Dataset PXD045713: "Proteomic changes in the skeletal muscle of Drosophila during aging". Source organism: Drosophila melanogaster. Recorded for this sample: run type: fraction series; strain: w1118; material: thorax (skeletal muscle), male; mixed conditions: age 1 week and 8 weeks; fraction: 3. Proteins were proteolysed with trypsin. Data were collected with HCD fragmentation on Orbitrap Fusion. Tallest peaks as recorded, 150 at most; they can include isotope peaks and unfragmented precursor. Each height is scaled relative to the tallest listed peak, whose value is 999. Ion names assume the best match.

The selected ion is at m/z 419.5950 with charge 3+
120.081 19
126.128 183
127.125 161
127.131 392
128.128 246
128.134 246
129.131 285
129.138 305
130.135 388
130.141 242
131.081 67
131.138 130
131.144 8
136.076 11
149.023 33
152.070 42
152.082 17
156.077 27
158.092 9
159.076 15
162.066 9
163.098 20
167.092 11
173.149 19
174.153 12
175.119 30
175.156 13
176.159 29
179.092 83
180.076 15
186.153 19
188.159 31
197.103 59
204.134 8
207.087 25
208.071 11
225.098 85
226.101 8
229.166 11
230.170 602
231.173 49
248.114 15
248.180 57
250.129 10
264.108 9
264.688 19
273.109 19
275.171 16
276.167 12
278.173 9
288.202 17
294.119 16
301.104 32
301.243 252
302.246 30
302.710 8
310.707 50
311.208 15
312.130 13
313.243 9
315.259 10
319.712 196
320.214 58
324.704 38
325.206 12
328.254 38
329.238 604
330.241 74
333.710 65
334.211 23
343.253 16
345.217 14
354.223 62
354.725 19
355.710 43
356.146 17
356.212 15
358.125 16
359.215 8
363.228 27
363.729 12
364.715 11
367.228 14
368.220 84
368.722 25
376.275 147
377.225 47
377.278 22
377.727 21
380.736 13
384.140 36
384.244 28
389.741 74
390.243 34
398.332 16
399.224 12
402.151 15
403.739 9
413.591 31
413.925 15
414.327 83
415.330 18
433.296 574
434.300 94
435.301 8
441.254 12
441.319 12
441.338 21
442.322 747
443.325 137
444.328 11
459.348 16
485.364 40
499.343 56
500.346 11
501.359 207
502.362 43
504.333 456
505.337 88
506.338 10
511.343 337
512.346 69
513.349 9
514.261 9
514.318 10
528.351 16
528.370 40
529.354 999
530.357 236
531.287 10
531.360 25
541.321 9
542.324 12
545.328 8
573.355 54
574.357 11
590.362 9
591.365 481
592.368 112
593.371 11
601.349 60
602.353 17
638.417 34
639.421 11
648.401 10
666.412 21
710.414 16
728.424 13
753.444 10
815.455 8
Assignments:
m/z 376.275: y1
m/z 433.296: y2
m/z 504.333: y3
m/z 591.365: y4
m/z 728.424: y5
m/z 364.715: y5 2+
m/z 815.455: y6
m/z 329.238: b1
m/z 442.322: b2
m/z 529.354: b3
m/z 666.412: b4
m/z 333.710: b4 2+
m/z 753.444: b5
m/z 377.225: b5 2+
m/z 441.254: b7 2+
m/z 573.355: y4-H2O
m/z 710.414: y5-H2O
m/z 355.710: y5-H2O 2+
m/z 399.224: y6-H2O 2+
m/z 511.343: b3-H2O
m/z 648.401: b4-H2O
m/z 324.704: b4-H2O 2+
m/z 368.220: b5-H2O 2+
m/z 403.739: b6-H2O 2+
m/z 301.243: a1
m/z 414.327: a2
m/z 501.359: a3
m/z 638.417: a4
m/z 413.591: precursor-H2O 3+
m/z 131.081: SA-CO internal
m/z 159.076: SA internal
m/z 197.103: SH-CO internal
m/z 207.087: SH-H2O internal
m/z 225.098: SH internal
m/z 294.119: SHS-H2O internal
m/z 312.130: SHS internal
m/z 230.170: cleaved tag
m/z 126.128: tag reporter
m/z 127.125: tag reporter
m/z 127.131: tag reporter
m/z 128.128: tag reporter
m/z 128.134: tag reporter
m/z 129.131: tag reporter
m/z 129.138: tag reporter
m/z 130.135: tag reporter
m/z 130.141: tag reporter
m/z 131.138: tag reporter
m/z 131.144: tag reporter
m/z 226.101: SH internal iso1
m/z 231.173: cleaved tag iso1
m/z 302.246: a1 iso1
m/z 325.206: b4-H2O 2+ iso1
m/z 330.241: b1 iso1
m/z 334.211: b4 2+ iso1
m/z 356.212: y5-H2O 2+ iso1
m/z 368.722: b5-H2O 2+ iso1
m/z 377.278: y1 iso1
m/z 377.727: b5 2+ iso1
m/z 413.925: precursor-H2O 3+ iso1
m/z 415.330: a2 iso1
m/z 434.300: y2 iso1
m/z 435.301: y2 iso2
m/z 443.325: b2 iso1
m/z 444.328: b2 iso2
m/z 502.362: a3 iso1
m/z 505.337: y3 iso1
m/z 506.338: y3 iso2
m/z 512.346: b3-H2O iso1
m/z 513.349: b3-H2O iso2
m/z 530.357: b3 iso1
m/z 531.360: b3 iso2
m/z 574.357: y4-H2O iso1
m/z 592.368: y4 iso1
m/z 593.371: y4 iso2
m/z 639.421: a4 iso1
Suggested sequence: [+229.1629]-VLSHSAGK[+229.1629]
ID confidence: secure
Theoretical neutral mass: 1255.7654 Da
Intensity explained: 84%
Bond coverage: 7 of 7
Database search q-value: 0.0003
Protein's organism: Drosophila melanogaster
Measured neutral mass: 1255.763 Da
Order not shown by the fragments: none